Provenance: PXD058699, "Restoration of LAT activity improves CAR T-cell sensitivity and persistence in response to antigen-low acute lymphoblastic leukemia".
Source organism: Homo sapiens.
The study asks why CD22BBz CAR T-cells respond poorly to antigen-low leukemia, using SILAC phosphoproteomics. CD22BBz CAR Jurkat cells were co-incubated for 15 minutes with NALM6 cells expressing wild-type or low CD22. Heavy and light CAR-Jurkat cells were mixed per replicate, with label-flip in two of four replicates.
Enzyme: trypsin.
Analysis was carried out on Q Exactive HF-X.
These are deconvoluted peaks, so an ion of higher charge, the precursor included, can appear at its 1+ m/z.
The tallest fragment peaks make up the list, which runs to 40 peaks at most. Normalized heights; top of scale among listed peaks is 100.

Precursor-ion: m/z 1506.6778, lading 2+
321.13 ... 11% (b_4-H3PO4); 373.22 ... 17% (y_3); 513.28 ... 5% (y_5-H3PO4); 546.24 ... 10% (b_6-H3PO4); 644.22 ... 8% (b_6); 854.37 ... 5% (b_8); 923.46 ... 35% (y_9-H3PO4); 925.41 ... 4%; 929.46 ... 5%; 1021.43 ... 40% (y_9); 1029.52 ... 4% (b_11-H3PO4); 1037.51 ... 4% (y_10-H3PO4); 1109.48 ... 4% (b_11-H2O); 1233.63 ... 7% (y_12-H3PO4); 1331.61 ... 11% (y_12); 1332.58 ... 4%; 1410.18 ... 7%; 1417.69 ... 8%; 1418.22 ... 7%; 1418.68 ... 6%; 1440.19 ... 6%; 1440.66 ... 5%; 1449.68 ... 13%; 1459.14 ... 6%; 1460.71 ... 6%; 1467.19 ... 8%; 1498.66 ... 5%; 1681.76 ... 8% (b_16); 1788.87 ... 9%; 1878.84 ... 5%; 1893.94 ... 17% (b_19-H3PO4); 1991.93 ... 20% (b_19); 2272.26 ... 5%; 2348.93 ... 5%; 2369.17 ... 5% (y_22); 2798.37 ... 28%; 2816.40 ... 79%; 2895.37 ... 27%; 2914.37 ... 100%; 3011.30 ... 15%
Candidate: HGGS(+79.97)PQPLATTPLSQEPVNPPSEAS(+79.97)PTR (85%)
Formula: C122H196N36O49P2
Cleavages seen: 5 of 27
From protein: Serine/arginine repetitive matrix protein 2 (SRRM2, Q9UQ35)
Residues: 374-401
Precursor neutral mass: 3011.341 Da